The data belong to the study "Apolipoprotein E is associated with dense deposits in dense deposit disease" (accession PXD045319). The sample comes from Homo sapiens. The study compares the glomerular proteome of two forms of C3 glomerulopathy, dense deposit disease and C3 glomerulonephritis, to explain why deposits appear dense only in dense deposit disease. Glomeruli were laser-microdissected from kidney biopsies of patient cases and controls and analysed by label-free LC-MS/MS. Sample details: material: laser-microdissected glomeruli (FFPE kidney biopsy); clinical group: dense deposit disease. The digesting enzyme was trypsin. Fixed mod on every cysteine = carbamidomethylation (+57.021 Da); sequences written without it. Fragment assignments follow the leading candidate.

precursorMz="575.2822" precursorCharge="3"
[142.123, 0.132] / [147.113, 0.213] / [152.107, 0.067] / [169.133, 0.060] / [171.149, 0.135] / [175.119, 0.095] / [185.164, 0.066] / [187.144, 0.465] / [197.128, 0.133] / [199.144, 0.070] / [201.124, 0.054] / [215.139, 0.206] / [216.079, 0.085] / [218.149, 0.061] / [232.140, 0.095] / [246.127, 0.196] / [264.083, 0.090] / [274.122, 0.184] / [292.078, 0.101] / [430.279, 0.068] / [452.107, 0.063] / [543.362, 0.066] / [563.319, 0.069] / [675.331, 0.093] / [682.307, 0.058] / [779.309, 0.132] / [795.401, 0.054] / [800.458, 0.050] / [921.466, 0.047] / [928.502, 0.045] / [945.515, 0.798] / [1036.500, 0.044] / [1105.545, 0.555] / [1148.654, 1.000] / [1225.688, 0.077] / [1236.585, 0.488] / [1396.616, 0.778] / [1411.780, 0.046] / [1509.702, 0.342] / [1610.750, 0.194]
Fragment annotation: y1 (147.113); y2 (218.149); y5 (563.319); y8 (945.515); y9 (1105.545); y10 (1236.585); y11 (1396.616); y12 (1509.702); y13 (1610.750); b2 (215.139); y2-NH3 (201.124); b2-H2O (197.128); a2 (187.144); internal LC-CO (246.127); internal CM-CO (264.083); internal LC (274.122); internal CM (292.078); internal CMC (452.107)
Proposed sequence: LTLCMCPERPFTAK - 0.99
PTMs: only the fixed ones
Formula: C74H122N20O21S3
Mass error: -0.5 ppm
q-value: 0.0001
Measured neutral mass: 1722.825 Da
Stretches of unproven order: P7-R9, P10-T12